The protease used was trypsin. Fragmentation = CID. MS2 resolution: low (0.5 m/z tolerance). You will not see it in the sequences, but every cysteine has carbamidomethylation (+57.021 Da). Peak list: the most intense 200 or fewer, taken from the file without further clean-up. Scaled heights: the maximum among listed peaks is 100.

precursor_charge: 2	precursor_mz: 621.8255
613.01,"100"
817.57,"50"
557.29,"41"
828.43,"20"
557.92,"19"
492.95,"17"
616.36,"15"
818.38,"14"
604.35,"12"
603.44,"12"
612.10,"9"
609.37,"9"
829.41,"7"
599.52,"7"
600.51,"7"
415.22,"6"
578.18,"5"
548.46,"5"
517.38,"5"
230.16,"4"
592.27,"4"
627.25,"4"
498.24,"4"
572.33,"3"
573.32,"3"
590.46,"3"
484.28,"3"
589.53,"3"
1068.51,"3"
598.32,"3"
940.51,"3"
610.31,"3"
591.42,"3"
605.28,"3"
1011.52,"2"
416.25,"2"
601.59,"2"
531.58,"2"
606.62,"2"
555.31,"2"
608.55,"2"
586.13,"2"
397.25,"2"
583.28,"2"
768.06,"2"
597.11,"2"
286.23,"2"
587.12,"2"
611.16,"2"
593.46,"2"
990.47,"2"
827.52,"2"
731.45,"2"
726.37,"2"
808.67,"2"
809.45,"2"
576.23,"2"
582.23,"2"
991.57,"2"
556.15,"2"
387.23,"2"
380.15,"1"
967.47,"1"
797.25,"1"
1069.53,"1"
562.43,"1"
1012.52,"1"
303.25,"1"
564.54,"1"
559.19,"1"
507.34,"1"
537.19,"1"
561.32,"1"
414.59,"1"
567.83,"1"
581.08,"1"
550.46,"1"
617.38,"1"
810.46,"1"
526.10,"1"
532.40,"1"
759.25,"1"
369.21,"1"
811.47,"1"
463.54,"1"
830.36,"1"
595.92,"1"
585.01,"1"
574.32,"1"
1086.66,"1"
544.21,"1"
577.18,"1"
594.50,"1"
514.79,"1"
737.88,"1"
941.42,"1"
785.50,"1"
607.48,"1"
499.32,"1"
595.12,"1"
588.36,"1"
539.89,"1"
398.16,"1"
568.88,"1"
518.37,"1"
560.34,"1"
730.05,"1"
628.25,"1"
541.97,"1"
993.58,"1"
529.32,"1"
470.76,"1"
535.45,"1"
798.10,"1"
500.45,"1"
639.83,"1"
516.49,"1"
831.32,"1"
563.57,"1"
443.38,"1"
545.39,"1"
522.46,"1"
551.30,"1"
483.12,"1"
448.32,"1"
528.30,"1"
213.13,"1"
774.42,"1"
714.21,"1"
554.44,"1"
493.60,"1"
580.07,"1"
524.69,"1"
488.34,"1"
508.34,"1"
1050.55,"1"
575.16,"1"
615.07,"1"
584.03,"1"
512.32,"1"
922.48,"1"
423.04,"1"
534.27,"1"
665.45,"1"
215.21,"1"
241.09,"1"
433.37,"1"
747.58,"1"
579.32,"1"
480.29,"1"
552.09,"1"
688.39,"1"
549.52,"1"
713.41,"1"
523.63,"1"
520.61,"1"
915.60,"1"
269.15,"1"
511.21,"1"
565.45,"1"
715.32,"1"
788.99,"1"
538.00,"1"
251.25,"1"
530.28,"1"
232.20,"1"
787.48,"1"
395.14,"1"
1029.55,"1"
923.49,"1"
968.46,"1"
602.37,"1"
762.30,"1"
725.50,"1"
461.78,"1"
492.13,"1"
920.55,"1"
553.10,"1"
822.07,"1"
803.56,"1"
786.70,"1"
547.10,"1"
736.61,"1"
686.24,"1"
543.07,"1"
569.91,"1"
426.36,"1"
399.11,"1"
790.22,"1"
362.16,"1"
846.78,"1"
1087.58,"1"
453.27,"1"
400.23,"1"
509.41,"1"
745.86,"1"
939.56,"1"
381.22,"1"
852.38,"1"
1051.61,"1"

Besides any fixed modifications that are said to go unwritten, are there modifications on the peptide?
No modifications to list.

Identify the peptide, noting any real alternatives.
EERPDVTLAGR
Confidence: firm, 99%

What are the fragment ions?
416.25 [y(4)], 517.38 [y(5)], 616.36 [y(6)], 828.43 [y(8)], 492.95 [y(9)^2+], 557.29 [y(10)^2+], 415.22 [b(3)], 627.25 [b(5)], 940.51 [b(8)], 1011.52 [b(9)], 1068.51 [b(10)], 598.32 [y(6)-H2O], 397.25 [b(3)-H2O], 609.37 [b(5)-H2O], 484.28 [a(4)], 613.01 [precursor-H2O^2+], 518.37 [y(5) isotope], 617.38 [y(6) isotope], 628.25 [b(5) isotope], 829.41 [y(8) isotope], 941.42 [b(8) isotope], 1012.52 [b(9) isotope], 1069.53 [b(10) isotope]

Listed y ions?
y4, y5, y6, y8, y9 and y10.

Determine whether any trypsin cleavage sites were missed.
Missed sites: 0.

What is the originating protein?
Large ribosomal subunit protein uL4c (CHLRE_11g479500v5, Q84U22), residues 187 to 197.

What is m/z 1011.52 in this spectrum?
Identity of m/z 1011.52: b(9) - the first 9 residues (EERPDVTLA), charge 1+.